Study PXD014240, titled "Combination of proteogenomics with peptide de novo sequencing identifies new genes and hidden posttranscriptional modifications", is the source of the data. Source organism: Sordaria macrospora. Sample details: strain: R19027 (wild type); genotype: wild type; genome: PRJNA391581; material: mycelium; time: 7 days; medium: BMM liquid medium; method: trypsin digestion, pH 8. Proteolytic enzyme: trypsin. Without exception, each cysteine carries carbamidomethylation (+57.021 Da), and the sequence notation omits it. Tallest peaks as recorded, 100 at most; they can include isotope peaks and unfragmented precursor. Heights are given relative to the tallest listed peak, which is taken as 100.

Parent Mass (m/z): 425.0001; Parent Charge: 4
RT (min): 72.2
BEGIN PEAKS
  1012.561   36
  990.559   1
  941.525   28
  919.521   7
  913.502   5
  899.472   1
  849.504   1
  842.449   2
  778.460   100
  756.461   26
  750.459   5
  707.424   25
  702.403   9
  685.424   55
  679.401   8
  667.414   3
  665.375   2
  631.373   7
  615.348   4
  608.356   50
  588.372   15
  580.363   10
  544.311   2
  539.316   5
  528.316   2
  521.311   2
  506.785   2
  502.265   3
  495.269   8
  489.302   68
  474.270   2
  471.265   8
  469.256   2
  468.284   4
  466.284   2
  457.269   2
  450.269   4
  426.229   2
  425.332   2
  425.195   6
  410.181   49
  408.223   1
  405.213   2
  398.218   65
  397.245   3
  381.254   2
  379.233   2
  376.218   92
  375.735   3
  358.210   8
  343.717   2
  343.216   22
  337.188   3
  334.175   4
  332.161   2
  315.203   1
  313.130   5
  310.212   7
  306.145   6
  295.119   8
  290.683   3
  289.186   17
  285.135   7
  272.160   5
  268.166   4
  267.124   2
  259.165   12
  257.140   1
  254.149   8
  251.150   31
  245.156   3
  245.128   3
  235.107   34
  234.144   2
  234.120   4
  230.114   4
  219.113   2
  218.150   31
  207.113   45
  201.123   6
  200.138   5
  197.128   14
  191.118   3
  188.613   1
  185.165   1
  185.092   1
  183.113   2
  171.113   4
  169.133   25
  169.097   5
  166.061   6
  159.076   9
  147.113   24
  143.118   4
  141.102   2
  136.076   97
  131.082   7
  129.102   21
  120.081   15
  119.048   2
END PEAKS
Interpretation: IHFPLVAYAPVISAAK
Certainty: 99%
Mods: none
Monoisotopic mass: 1695.9712 Da
Bond coverage: 14 of 15
Protein: Tubulin alpha chain (SMACR_08161, A0A8S8ZBB6)
Order taken from the database: I1-H2
Labelled peaks: 778.460: b7, 136.076: immonium Y, 376.218: y4, 489.302: y5, 398.218: b3, 685.424: y7, 608.356: b5, 207.113: AY-CO internal, 1012.561: b9, 235.107: AY internal, 251.150: b2, 218.150: y2, 941.525: b8, 756.461: y8, 707.424: b6, 169.133: PV-CO internal, 147.113: y1, 343.216: y7++, 129.102: y1-H2O, 289.186: y3, 120.081: immonium F, 588.372: y6, 197.128: PV internal, 580.363: a5, 159.076: SA internal, 471.265: b8++, 495.269: b4, 358.210: y4-H2O, 919.521: y9, 131.082: SA-CO internal, 310.212: PLV internal, 285.135: HF internal, 201.123: y2-NH3, 306.145: AYA internal, 200.138: y2-H2O, 272.160: y3-NH3, 539.316: PVISAA internal, 169.097: AP internal, 171.113: VA internal, 230.114: SAA internal, 334.175: VAY internal, 268.166: APV internal, 468.284: PVISA internal, 143.118: VA-CO internal, 615.348: PLVAYA internal, 667.414: y7-H2O, 397.245: PVIS internal, 245.156: y5++, 245.128: FP internal, 405.213: VAYA internal, 343.717: y7++ 13C, 332.161: YAP internal, 141.102: AP-CO internal, 506.785: b9++, 544.311: PLVAY internal, 257.140: HF-CO internal, 990.559: y10, 188.613: y4++